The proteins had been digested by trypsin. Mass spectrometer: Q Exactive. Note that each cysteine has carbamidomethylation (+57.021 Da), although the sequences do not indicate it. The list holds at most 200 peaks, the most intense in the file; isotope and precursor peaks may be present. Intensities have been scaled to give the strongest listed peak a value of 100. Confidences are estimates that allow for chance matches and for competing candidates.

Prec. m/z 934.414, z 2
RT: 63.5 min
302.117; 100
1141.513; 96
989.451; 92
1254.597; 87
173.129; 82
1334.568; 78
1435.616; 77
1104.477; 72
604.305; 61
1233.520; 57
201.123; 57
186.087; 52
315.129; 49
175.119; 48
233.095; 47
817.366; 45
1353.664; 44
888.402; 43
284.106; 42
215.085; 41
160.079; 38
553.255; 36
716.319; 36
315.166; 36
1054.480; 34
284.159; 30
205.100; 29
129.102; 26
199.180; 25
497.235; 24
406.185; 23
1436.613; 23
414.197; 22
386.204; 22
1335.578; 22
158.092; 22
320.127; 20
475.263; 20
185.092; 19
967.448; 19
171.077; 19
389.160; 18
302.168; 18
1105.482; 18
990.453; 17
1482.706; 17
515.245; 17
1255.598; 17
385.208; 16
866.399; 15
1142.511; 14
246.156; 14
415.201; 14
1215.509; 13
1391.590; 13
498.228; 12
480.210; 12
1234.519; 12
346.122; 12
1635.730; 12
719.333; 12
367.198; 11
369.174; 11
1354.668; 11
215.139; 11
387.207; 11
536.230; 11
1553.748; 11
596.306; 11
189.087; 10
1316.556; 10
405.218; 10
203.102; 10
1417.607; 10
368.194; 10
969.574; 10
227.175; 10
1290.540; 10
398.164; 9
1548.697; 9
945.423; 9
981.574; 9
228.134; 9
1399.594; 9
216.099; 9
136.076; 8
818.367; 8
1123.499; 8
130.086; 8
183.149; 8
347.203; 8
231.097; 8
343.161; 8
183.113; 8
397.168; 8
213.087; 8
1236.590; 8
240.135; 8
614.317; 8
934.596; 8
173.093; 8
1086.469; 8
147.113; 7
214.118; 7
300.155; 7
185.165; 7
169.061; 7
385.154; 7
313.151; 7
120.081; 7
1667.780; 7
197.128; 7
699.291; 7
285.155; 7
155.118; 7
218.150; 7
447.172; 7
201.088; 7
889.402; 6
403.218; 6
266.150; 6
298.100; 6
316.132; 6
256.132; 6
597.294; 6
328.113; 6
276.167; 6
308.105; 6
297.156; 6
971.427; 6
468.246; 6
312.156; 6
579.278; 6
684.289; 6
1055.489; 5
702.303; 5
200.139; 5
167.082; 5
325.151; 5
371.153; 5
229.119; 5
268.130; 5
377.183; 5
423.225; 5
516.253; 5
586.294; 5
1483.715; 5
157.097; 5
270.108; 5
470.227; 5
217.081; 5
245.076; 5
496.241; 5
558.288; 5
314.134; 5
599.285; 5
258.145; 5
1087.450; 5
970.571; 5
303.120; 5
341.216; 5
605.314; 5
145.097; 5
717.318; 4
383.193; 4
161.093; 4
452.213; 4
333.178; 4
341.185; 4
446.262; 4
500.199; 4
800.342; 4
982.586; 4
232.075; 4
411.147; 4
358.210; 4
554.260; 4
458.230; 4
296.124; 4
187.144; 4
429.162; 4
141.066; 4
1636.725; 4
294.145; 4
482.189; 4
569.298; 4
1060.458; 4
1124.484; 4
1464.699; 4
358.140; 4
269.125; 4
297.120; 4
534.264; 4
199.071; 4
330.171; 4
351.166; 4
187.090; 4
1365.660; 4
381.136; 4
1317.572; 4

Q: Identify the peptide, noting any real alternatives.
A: MTSLTTEDTATYFCAR, secure

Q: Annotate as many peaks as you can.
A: 120.081 = immonium F, 136.076 = immonium Y, 145.097 = internal-TA-CO, 158.092 = y_1-NH3, 161.093 = internal-TS-CO, 171.077 = internal-TS-H2O, 173.093 = internal-TA, 175.119 = y_1, 185.092 = internal-TT-H2O, 187.144 = internal-LT-CO, 189.087 = internal-TS, 197.128 = internal-LT-H2O, 199.071 = internal-DT-H2O, 203.102 = internal-TT, 205.100 = a_2, 213.087 = internal-TE-H2O, 215.085 = b_2-H2O, 215.139 = internal-LT, 217.081 = internal-DT, 231.097 = internal-TE, 232.075 = internal-CA, 233.095 = b_2, 245.076 = internal-ED, 246.156 = y_2, 284.159 = internal-TSL-H2O, 302.117 = b_3-H2O, 302.168 = internal-TSL, 303.120 = b_3-H2O isotope, 308.105 = internal-FC, 320.127 = b_3, 328.113 = internal-TED-H2O, 346.122 = internal-TED, 389.160 = y_3-NH3, 403.218 = internal-TSLT, 406.185 = y_3, 447.172 = internal-TTED, 534.264 = b_5, 536.230 = y_4-NH3, 553.255 = y_4, 554.260 = y_4 isotope, 699.291 = y_5-NH3, 716.319 = y_5, 717.318 = y_5 isotope, 800.342 = y_6-NH3, 817.366 = y_6, 818.367 = y_6 isotope, 888.402 = y_7, 889.402 = y_7 isotope, 989.451 = y_8, 990.453 = y_8 isotope, 1086.469 = y_9-H2O, 1087.450 = y_9-NH3, 1104.477 = y_9, 1105.482 = y_9 isotope, 1215.509 = y_10-H2O, 1233.520 = y_10, 1234.519 = y_10 isotope, 1316.556 = y_11-H2O, 1334.568 = y_11, 1335.578 = y_11 isotope, 1417.607 = y_12-H2O, 1435.616 = y_12, 1436.613 = y_12 isotope, 1548.697 = y_13, 1635.730 = y_14, 1636.725 = y_14 isotope
Looks chimeric with: TVNAEVISSTFDEQATR/2 at m/z 934.46, with 201.123 = b_2, 276.167 = y_2, 315.166 = b_3, 347.203 = y_3, 386.204 = b_4, 475.263 = y_4, 515.245 = b_5, 604.305 = y_5, 614.317 = b_6, 719.333 = y_6, 866.399 = y_7, 967.448 = y_8, 1054.480 = y_9, 1141.513 = y_10, 1254.597 = y_11, 1353.664 = y_12, 1482.706 = y_13, 1553.748 = y_14, 1667.780 = y_15